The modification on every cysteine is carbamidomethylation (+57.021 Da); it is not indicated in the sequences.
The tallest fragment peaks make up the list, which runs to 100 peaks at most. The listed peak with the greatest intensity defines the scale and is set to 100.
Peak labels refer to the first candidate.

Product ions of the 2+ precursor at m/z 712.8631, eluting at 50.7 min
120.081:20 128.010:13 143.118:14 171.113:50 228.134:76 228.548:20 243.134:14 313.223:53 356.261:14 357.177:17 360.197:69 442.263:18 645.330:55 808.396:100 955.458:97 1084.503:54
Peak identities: 120.081 F immonium, 143.118 a2, 171.113 b2, 228.134 b3, 243.134 internal-LE, 357.177 internal-GGLE, 360.197 y3, 645.330 y6, 808.396 y7, 955.458 y8, 1084.503 y9
Suggested sequence: LGGLEFYGLDGQR
Est. probability: 99%
Mods: none | Theoretical neutral mass: 1423.7096 Da | Explained intensity: 83% | Bond coverage: 7 of 12 | From protein: Myo-inositol-hexaphosphate 3-phosphohydrolase (CCNA_01353, A0A0H3C7P7) | Organism: Caulobacter vibrioides | Order taken from the database: L1-G2, G8-D10, G11-R13

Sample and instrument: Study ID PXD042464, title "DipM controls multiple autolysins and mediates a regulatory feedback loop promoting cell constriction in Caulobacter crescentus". Species: Caulobacter vibrioides. Sample conditions: strain: NA1000 derivative; material: cells; extract: anti-FLAG co-immunoprecipitation after formaldehyde crosslinking. Proteins were cut into peptides with trypsin. MS instrument: Q Exactive Plus | fragmentation: HCD.